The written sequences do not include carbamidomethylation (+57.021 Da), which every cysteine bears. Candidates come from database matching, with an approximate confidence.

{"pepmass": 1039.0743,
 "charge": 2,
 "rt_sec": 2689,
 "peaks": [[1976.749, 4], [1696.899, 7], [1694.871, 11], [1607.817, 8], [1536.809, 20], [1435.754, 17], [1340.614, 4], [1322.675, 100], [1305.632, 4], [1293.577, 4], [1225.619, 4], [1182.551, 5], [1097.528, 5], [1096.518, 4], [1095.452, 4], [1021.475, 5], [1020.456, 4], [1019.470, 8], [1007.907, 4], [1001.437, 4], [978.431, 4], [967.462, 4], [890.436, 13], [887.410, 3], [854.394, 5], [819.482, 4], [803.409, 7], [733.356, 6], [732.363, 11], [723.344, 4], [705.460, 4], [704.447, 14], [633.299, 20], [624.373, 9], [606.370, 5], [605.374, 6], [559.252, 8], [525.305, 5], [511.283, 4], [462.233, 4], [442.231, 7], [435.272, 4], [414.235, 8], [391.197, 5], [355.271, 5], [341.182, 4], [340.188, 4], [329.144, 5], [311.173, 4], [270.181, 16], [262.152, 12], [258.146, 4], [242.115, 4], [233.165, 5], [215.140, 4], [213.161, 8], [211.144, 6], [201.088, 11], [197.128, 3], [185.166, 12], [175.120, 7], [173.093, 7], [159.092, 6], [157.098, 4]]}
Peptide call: LVGLSATLPNYEDVGIFLR
Conf.: 0.99
Modifications: none
Calculated monoisotopic mass: 2076.1255 Da
Bond coverage: 13 of 18
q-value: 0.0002
Order not fixed by the main ion series: L1-V2, N10-E12, G15-I16, F17-L18
Fragment matches:
y1: 175.120
y3: 435.272
y5: 605.374
y6: 704.447
y7: 819.482
y10: 1225.619
y11: 1322.675
y12: 1435.754
y13: 1536.809
y14: 1607.817
y15: 1694.871
b2: 213.161
b3: 270.181
y11-NH3: 1305.632
b7-H2O: 624.373
a2: 185.166
VG internal: 157.098
AT internal: 173.093
TL-H2O internal: 197.128
LP internal: 211.144
TL internal: 215.140
GLS internal: 258.146

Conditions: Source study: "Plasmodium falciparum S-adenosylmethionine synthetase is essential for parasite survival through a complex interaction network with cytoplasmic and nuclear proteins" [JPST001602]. Sample conditions: organism: Plasmodium falciparum; strain: NF54; extract: streptavidin pull-down of biotinylated proteins; method: nanoLC-MS/MS Orbitrap Exploris 480 DDA positive mode. Protease used: trypsin. Peptides were fragmented with HCD.